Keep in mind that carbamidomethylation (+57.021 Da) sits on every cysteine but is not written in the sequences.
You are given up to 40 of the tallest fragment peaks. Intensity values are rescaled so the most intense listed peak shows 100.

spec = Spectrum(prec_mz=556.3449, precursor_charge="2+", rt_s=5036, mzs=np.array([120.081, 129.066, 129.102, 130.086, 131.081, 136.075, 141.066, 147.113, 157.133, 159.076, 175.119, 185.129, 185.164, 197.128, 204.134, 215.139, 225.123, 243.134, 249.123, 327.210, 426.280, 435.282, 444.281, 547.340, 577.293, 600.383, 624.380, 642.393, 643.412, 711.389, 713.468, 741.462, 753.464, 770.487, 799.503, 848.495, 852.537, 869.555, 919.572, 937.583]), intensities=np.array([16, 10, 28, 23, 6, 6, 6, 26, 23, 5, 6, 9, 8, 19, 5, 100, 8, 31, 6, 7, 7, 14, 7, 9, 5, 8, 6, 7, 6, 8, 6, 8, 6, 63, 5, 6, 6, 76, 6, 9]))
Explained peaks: y1 +K at 147.113, y4 +PTV at 444.281, y5 +R at 600.383, y6 +I at 713.468, y7 +G at 770.487, y8 +V at 869.555, y8 2+ at 435.282, b2 +EI at 243.134, y1-H2O at 129.102, y1-NH3 at 130.086, y7-NH3 at 753.464, y8-NH3 at 852.537, y8-H2O 2+ at 426.280, b2-H2O at 225.123, b8-H2O at 848.495, a2 at 215.139, p-H2O 2+ at 547.340
Proposed sequence: EIVGIRPTVK, very strong
Mods: none
Formula: C50H90N14O14
Cleavages seen: 6 of 9
Taxon: Cupriavidus metallidurans
Peptide ends: one end was not made by the enzyme
Residues the ladder does not order: E1-I2, P7-V9

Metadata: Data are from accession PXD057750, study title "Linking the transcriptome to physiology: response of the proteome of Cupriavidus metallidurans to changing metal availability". Sample from Cupriavidus metallidurans CH34. Experimental condition: medium: Tris-buffered mineral salt medium with sodium gluconate. Digestion enzyme: trypsin. Instrument: Orbitrap Exploris 480, HCD.